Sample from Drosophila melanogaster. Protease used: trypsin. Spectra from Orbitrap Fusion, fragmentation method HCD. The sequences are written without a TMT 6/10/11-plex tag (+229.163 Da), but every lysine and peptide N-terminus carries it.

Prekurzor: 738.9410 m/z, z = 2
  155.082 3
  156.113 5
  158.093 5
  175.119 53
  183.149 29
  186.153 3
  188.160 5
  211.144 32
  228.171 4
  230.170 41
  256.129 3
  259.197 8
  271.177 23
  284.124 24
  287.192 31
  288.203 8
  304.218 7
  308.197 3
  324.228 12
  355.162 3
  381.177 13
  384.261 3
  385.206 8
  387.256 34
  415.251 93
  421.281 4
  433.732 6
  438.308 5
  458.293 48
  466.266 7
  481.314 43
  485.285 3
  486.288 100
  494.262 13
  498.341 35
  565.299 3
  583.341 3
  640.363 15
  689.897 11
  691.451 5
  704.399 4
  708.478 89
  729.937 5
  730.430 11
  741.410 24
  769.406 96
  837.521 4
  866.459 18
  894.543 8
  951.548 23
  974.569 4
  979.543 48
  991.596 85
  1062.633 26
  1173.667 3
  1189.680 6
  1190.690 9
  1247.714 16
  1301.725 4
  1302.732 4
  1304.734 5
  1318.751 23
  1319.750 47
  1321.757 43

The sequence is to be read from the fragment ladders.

Precursor m/z = 738.9410, charge = 2+, neutral mass = 1475.867 Da.

y-ion ladder, read starting at the C-terminus, from H2O plus a proton (19.018):
y1 175.119: +156.101 = R
y2 288.203: +113.084 = L/I
y4 498.341: +210.138 = a gap consistent with L/I + P
y6 708.478: +210.137 = a gap consistent with L/I + P
y7 837.521: +129.043 = E
y8 894.543: +57.022 = G
y9 991.596: +97.053 = P
y10 1062.633: +71.037 = A
y11 1190.690: +128.057 = Q
End of the y ladder to MH+: 286.18 = G with the terminal +229.16

The b-ion series, read from the N-terminus, with a start of 1.007 (one proton):
b1 287.192: +286.185 = G with the terminal +229.16
b2 415.251: +128.059 = Q
b3 486.288: +71.037 = A
b4 583.341: +97.053 = P
b5 640.363: +57.022 = G
b6 769.406: +129.043 = E
b7 866.459: +97.053 = P
b8 979.543: +113.084 = L/I
b10 1189.680: +210.137 = a gap consistent with L/I + P
Going from the last b ion to the whole peptide (MH+ minus water): 269.18 = a gap consistent with L/I + R

From these steps alone: GQAPGEPL[210.137 Da]LR. L = Leu or Ile.

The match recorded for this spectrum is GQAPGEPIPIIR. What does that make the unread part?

210.137 Da is PI, whose residues add up to 210.137.
The peptide's calculated mass is 1475.866 Da.

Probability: 99%
What each peak is: 175.119 y1, 288.203 y2, 498.341 y4, 708.478 y6, 837.521 y7, 894.543 y8, 991.596 y9, 1062.633 y10, 1190.690 y11, 287.192 b1, 415.251 b2, 486.288 b3, 583.341 b4, 640.363 b5, 769.406 b6, 866.459 b7, 979.543 b8, 1189.680 b10, 158.093 y1-17, 271.177 y2-17, 384.261 y3-17, 481.314 y4-17, 691.451 y6-17, 974.569 y9-17, 1173.667 y11-17, 259.197 a1, 387.256 a2, 458.293 a3, 741.410 a6, 951.548 a8, 729.937 parent-18^2+, 730.430 parent-17^2+, 155.082 internal PG, 183.149 internal PI-28, 211.144 internal PI, 284.124 internal PGE, 308.197 internal PIP, 324.228 internal IPI, 355.162 internal APGE, 381.177 internal PGEP, 421.281 internal PIPI, 494.262 internal PGEPI, 230.170 whole tag